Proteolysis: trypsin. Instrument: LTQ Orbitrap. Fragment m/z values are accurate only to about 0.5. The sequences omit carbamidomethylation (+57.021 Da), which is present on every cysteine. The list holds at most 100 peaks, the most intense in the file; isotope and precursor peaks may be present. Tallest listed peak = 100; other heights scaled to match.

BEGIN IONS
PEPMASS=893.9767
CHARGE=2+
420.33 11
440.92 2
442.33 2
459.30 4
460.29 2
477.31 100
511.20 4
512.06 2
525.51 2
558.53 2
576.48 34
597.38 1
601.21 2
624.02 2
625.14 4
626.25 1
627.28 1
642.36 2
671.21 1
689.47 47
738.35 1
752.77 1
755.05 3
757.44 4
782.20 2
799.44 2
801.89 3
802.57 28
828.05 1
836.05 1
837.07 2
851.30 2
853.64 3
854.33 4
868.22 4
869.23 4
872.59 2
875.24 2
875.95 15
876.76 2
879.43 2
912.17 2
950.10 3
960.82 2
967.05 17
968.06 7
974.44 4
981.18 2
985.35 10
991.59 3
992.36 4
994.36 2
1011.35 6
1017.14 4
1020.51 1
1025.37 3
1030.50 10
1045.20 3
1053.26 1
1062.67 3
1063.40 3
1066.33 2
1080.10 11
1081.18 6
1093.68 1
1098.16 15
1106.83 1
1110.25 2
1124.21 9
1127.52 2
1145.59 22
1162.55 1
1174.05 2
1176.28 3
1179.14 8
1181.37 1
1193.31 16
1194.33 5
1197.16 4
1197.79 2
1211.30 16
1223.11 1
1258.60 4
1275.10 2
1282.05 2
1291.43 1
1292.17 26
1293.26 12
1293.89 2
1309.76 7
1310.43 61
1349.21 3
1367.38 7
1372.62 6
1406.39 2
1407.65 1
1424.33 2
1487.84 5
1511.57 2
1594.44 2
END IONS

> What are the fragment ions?
420.33 [y4]; 459.30 [y5-H2O]; 460.29 [y5-H2O M+1]; 477.31 [y5]; 511.20 [b5-H2O]; 576.48 [y6]; 625.14 [b6-NH3]; 626.25 [b6-NH3 M+1]; 642.36 [b6]; 689.47 [y7]; 757.44 [b7]; 802.57 [y8]; 868.22 [b8-H2O]; 869.23 [b8-NH3]; 985.35 [b9]; 1030.50 [y10]; 1127.52 [y11-H2O]; 1145.59 [y11]; 1211.30 [b11]; 1258.60 [y12]; 1310.43 [b12]; 1372.62 [y13]; 1487.84 [y14]; 1511.57 [b15]

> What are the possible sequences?
- LSVDNLDEVILVGGSTR | high, 99%

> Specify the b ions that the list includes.
b6, b7, b9, b11, b12 and b15.

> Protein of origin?
Uncharacterized protein (OsJ_35701, B9GCK4), residues 400 to 416; it is shared, with other genes numbering 2.

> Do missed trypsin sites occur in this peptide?
Count: 0.

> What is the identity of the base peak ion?
m/z 477.31 corresponds to y5, i.e. the last 5 residues (GGSTR), charge 1+.